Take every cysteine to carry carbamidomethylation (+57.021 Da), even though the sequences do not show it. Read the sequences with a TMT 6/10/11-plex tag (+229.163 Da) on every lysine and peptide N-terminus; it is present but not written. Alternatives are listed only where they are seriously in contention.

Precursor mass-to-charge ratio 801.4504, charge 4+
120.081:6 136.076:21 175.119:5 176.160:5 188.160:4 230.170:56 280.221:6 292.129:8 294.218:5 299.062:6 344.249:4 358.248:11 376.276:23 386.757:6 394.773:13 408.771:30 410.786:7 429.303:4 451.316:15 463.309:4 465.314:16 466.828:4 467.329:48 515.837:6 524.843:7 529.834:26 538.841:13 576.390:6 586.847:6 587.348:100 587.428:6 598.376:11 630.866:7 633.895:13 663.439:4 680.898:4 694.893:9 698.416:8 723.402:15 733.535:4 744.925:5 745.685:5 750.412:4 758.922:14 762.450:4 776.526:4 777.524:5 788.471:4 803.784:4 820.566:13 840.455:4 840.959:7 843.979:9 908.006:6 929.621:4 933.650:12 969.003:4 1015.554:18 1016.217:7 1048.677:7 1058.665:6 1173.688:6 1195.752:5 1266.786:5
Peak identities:
- Imm-F, 120.081
- Imm-Y, 136.076
- cleaved tag, 230.170
- internal YQ, 292.129
- b_1 2+, 294.218
- b_2 2+, 358.248
- y_1, 376.276
- b_3 2+, 408.771
- y_3 2+, 410.786
- b_4 2+, 465.314
- y_4 2+, 467.329
- y_5-H2O 2+, 515.837
- y_5 2+, 524.843
- b_5 2+, 529.834
- b_6 2+, 587.348
- b_1, 587.428
- y_6 2+, 598.376
- b_7 2+, 630.866
- y_7 2+, 633.895
- b_8 2+, 694.893
- y_8 2+, 698.416
- b_9 2+, 723.402
- y_2, 733.535
- b_10-NH3 2+, 750.412
- b_10 2+, 758.922
- y_9 2+, 762.450
- y_3, 820.566
- b_11 2+, 840.455
- b_11 2+ iso1, 840.959
- y_10 2+, 843.979
- y_12 2+, 908.006
- b_4, 929.621
- y_4, 933.650
- b_13 2+, 969.003
- y_14 2+, 1015.554
- y_5, 1048.677
- b_5, 1058.665
- b_6, 1173.688
- y_6, 1195.752
- y_7, 1266.786
Likeliest peptide: KQTIEN[+0.9840]SQGAYQEAFDISKK (almost certain, 99%)
Mods: deamidation on N6; Elemental formula: C131[13C]16H236N30[15N]4O44; Calculated mass: 3201.7693 Da; Precursor error: +1.0 ppm; Share of listed intensity explained: 80%; Bond coverage: 19 of 19; Protein match: 14-3-3 protein theta (Ywhaq, P68254); Location: 139-158; Order not fixed by the main ion series: none

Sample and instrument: The analysed material came from Mus musculus. Sample conditions: strain: C57BL/6 background; material: tibialis anterior muscle; health: mixed: healthy and Duchenne muscular dystrophy models; time: 16 weeks of age; multiplexed genotypes: wild type, mdx, mdx52 (3 mice each); fraction: IEF fraction 67. The peptides come from proteins digested with trypsin. Instrument: Q Exactive (fragmentation by HCD).